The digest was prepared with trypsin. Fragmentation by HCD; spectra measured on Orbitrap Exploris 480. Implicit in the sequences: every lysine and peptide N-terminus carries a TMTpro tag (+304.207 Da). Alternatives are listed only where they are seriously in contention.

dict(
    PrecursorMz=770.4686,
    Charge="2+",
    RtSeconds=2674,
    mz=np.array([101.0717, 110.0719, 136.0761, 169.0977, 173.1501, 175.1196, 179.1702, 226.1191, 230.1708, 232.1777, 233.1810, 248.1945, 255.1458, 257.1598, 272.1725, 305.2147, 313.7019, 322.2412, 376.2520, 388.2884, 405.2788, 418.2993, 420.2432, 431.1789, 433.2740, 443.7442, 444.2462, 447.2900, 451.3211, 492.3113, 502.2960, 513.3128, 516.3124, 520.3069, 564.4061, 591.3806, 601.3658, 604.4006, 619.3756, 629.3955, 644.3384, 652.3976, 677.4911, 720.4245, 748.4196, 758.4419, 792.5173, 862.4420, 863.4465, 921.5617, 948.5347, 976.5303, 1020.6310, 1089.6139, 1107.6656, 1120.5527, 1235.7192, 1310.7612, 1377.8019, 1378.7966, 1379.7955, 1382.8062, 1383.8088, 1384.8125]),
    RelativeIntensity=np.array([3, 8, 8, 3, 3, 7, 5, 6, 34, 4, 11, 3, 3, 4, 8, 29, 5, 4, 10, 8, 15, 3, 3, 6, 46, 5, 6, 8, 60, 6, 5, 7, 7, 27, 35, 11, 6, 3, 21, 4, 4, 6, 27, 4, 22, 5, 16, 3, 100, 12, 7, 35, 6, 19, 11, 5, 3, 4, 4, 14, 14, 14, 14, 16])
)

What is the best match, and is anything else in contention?
QSVEDILK (prob. 99%)

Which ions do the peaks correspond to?
b5+ 863.4465, y1+ 451.3211, b1+ 433.2740, b6+ 976.5303, y2+ 564.4061, tag ion 305.2147, b2+ 520.3069, y3+ 677.4911, b4+ 748.4196, b3+ 619.3756, b7+ 1089.6139, y4+ 792.5173, a1+ 405.2788, y5+ 921.5617, y7+ 1107.6656, a3+ 591.3806, a6+ 948.5347, a2+ 492.3113, int(SVED) 431.1789, b3-H2O+ 601.3658, y6+ 1020.6310, b2-H2O+ 502.2960, a4+ 720.4245, immonium Q 101.0717

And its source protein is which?
Phosphoglucomutase-1 (Pgm1, Q9D0F9), residues 407 to 414.

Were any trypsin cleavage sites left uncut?
None.